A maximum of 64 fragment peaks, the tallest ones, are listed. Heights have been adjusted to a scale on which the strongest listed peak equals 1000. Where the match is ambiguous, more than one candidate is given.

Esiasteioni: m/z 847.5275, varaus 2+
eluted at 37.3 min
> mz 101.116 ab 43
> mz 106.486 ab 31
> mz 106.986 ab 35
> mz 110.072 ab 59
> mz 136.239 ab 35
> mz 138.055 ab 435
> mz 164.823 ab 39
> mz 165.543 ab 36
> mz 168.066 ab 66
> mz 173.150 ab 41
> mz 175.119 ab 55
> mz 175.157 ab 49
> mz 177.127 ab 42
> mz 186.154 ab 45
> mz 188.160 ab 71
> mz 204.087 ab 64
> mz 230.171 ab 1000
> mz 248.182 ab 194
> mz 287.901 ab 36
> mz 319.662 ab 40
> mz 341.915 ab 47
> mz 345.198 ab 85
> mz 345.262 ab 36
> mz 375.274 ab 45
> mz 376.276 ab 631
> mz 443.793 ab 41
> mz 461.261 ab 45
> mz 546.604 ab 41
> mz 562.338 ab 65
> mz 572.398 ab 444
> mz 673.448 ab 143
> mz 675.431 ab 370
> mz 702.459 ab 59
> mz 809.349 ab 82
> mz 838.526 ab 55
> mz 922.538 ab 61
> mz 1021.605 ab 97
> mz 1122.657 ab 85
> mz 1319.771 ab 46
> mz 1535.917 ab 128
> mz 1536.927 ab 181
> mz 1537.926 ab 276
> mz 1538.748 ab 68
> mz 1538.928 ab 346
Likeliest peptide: (+229.16)-DK(+229.16)GYVTPVK(+229.16), very strong, 98%
Mods: a TMT 6/10/11-plex tag on the N-terminus, a TMT 6/10/11-plex tag on K2 and a TMT 6/10/11-plex tag on K9 | Precursor error: +1.3 ppm | Share of listed intensity explained: 51% | Backbone bonds with an ion: 6 of 8 | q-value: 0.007 | Precursor neutral mass: 1693.040 Da | Order taken from the database: G3-Y4, P7-V8
Annotation: 230.171 whole tag, 345.198 b_1, 376.276 y_1, 572.398 y_3, 673.448 y_4, 675.431 y_8++, 702.459 b_2, 838.526 precursor-H2O++, 922.538 b_4, 1021.605 b_5, 1122.657 b_6

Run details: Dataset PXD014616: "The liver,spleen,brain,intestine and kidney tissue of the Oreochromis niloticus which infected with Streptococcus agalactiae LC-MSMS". Sample source (organism): Oreochromis niloticus niloticus. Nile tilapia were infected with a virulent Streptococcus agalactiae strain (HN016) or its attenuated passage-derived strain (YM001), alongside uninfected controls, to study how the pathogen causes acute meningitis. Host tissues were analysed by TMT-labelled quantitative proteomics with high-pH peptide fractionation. Sample details: fraction: 5. Protease used: trypsin. Which instrument and fragmentation? Q Exactive and HCD.